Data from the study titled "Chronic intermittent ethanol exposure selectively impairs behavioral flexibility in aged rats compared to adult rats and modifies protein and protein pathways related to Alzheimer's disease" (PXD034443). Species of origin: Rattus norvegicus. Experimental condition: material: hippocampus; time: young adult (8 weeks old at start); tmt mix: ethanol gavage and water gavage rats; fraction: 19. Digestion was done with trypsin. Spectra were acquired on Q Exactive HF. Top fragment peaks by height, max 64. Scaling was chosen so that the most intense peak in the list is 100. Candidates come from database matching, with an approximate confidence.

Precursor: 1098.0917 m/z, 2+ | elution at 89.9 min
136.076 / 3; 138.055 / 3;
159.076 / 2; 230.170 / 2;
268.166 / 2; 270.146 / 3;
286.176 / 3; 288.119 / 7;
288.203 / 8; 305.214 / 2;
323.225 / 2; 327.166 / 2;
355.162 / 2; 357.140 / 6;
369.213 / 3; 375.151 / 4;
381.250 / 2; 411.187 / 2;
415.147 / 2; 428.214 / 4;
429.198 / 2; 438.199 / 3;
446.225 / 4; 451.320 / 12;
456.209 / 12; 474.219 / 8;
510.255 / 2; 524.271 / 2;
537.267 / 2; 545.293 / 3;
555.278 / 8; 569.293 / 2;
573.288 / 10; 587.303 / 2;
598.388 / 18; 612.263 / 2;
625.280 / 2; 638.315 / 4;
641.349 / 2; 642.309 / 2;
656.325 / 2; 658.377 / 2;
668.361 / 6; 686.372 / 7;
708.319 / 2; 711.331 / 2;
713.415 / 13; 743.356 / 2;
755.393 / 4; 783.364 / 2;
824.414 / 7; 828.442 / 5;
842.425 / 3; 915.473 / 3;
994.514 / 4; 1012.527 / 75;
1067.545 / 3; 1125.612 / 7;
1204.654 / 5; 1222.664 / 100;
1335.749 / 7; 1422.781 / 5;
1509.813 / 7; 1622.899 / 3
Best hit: TGESVVLSSIPLPSDDFK(tmtpro)
Confidence in the match: 99%
Error: -0.2 ppm
Matched intensity: 82%
Backbone bonds with an ion: 16 of 17
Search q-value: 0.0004
What each peak is: y8 at 1222.664 | y6 at 1012.527 | y2 at 598.388 | y3 at 713.415 | b5-H2O at 456.209 | y1 at 451.320 | b6 at 573.288 | b5 at 474.219 | b6-H2O at 555.278 | y11 at 1509.813 | y9 at 1335.749 | b3 at 288.119 | y7 at 1125.612 | b7 at 686.372 | b7-H2O at 668.361 | b4-H2O at 357.140 | y8-H2O at 1204.654 | y10 at 1422.781 | y4 at 828.442 | y6-H2O at 994.514 | a5 at 446.225 | b4 at 375.151 | b8-H2O at 755.393 | y12 at 1622.899 | a6 at 545.293 | SVV internal at 286.176 | b9-H2O at 842.425 | y5 at 915.473 | b2 at 159.076 | PLPSD internal at 510.255 | cleaved tag at 305.214 | SVV-H2O internal at 268.166 | a7 at 658.377 | PLPSDD internal at 625.280 | PSDD internal at 415.147